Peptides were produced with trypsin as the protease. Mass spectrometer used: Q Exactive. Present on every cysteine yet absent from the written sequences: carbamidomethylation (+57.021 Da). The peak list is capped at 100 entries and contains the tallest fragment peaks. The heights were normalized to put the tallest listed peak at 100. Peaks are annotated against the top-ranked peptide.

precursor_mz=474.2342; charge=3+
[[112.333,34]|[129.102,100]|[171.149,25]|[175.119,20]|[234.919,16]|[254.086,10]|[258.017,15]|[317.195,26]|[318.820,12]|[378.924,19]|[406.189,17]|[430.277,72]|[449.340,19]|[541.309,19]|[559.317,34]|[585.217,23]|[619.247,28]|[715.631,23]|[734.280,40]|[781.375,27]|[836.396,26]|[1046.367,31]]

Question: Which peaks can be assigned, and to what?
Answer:
* 175.119 = y1+
* 317.195 = y3+
* 430.277 = y4+
* 559.317 = y5+
* 619.247 = b5+
* 734.280 = b6+
* 541.309 = y5-H2O+

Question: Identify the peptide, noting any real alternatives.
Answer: MRESDDKEIAAR
Assignment confidence: secure, 99%

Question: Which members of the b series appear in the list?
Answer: b5 and b6.